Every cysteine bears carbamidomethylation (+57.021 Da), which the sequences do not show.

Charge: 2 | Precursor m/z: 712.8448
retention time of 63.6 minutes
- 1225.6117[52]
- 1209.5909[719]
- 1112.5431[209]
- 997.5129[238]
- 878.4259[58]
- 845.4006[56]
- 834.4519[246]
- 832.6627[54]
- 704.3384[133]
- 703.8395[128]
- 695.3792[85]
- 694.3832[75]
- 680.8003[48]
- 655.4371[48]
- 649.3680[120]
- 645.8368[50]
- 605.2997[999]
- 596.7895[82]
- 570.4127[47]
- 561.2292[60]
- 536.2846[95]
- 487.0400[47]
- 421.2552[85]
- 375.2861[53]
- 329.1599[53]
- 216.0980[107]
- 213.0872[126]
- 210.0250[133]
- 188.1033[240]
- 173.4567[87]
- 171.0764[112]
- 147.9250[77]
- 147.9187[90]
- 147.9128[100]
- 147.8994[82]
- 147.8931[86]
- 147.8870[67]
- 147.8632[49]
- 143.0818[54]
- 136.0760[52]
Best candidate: NTPDYGQIDFVR
Confidence: 0.99
Formula: C63H93N17O21
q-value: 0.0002
Protein: Carbamoyl phosphate synthase small chain (carA, A0A916KMR3)
Location: 147-158
Neutral mass: 1423.675 Da
Order taken from the database: N1-T2, G6-Q7, F10-R12
Fragment ions:
immonium Y	136.0760
a2	188.1033
int PD	213.0872
b2	216.0980
y3	421.2552
y4	536.2846
int PDYGQ	561.2292
y10-NH3^2	596.7895
y10^2	605.2997
y5	649.3680
precursor-H2O^2	703.8395
precursor-NH3^2	704.3384
y7	834.4519
y8	997.5129
y9	1112.5431
y10	1209.5909

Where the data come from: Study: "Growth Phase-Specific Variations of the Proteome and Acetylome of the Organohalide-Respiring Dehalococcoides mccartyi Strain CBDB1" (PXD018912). Taxon: Dehalococcoides mccartyi CBDB1. Experimental condition: strain: CBDB1; material: cells; medium: carbonate-buffered synthetic medium with acetate, hydrogen and 1,2,3-trichlorobenzene. The digesting enzyme was trypsin.